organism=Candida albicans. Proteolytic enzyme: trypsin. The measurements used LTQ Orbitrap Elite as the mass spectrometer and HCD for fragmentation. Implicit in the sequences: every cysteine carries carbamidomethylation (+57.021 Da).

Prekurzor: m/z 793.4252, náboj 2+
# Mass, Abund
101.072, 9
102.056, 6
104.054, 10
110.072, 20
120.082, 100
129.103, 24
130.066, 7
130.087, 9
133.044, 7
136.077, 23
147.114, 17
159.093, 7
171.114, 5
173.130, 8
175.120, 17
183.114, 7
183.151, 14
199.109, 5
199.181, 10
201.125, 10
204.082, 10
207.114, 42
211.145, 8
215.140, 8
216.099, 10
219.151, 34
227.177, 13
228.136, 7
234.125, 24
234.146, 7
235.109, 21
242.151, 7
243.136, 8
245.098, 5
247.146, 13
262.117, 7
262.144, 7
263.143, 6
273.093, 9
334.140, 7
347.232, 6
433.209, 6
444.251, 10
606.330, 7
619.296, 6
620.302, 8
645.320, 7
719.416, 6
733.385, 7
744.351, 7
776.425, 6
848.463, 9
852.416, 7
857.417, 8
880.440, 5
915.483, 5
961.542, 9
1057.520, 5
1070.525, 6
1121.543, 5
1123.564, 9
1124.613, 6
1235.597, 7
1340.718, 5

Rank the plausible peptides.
{"FVNTYLELMQLSK": "confident, 99%"}

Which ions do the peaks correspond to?
101.07 Q immonium, 102.06 E immonium, 104.05 M immonium, 120.08 F immonium, 129.10 y_1-H2O, 130.09 y_1-NH3, 136.08 Y immonium, 147.11 y_1, 219.15 a_2, 234.15 y_2, 247.15 b_2, 347.23 y_3, 606.33 y_5, 719.42 y_6, 848.46 y_7, 961.54 y_8, 1124.61 y_9

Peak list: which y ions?
y1, y2, y3, y5, y6, y7, y8 and y9.

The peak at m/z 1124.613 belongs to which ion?
The peak at m/z 1124.613 is y_9: the last 9 residues (YLELMQLSK), charge 1+.